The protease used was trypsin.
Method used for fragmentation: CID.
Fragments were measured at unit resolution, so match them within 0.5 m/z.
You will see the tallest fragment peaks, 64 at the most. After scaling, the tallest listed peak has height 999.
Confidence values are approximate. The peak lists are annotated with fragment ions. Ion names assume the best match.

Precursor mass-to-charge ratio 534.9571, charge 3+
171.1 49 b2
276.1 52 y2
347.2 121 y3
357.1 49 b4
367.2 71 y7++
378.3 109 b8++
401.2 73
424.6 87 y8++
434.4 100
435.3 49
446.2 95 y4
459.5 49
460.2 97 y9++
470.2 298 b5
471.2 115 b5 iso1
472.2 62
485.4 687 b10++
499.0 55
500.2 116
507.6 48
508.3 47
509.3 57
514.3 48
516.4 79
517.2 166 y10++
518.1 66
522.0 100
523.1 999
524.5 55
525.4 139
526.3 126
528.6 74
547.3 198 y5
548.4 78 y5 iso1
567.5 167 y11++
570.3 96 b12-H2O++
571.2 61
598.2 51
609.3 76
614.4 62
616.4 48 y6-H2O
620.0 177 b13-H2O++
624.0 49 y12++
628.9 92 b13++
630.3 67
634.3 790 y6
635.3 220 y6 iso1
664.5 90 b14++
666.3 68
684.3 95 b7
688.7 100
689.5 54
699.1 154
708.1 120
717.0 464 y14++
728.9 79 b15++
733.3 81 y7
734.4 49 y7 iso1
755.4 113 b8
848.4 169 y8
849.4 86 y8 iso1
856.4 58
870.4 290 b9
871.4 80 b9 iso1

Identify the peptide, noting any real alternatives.
AVDAITLADVSTVAEK - near certain

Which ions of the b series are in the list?
b2, b4, b5, b7, b8, b9, b10, b13, b14 and b15.

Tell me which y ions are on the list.
y2, y3, y4, y5, y6, y7, y8, y9, y10, y11, y12 and y14.

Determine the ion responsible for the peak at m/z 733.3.
The peak at m/z 733.3 is the ion y7, which here means the last 7 residues (VSTVAEK), charge 1+.

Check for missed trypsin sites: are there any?
Zero.